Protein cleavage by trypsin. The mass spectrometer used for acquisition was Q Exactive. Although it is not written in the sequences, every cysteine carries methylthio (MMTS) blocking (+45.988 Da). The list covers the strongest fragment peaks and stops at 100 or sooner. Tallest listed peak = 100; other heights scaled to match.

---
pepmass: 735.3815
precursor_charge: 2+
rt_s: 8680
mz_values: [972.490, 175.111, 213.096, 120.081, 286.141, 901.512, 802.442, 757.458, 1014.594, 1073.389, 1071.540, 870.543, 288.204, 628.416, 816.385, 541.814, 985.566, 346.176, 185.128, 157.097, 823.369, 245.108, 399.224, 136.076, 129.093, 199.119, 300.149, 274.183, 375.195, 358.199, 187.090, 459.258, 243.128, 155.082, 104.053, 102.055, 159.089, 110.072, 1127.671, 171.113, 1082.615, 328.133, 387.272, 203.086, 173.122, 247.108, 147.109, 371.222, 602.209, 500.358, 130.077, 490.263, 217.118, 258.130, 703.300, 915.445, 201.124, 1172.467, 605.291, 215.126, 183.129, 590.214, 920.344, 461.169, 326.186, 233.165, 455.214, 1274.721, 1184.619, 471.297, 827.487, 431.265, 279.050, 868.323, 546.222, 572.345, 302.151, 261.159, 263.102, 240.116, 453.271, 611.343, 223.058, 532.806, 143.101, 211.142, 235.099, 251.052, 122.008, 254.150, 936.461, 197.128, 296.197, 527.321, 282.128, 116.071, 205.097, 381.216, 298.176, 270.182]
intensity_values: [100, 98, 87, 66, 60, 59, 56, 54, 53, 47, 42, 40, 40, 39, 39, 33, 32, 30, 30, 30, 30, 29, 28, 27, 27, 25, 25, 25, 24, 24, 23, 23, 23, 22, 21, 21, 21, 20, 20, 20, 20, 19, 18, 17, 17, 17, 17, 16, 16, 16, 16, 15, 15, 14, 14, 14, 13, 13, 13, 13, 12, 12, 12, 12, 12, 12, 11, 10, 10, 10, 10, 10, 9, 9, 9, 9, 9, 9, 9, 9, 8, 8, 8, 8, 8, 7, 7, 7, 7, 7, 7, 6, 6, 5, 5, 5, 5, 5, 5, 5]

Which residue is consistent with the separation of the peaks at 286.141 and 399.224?
For a gap of 113.083, the match is leucine or isoleucine (L/I), with residue mass 113.084.

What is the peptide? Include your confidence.
  VGELVGVLLEHCR (confidence 99%)

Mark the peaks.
{"102.055": "E immonium", "110.072": "H immonium", "157.097": "b2", "286.141": "b3", "381.216": "b4-H2O", "399.224": "b4", "461.169": "y3", "590.214": "y4", "703.300": "y5", "816.385": "y6", "915.445": "y7", "972.490": "y8", "1071.540": "y9", "1184.619": "y10"}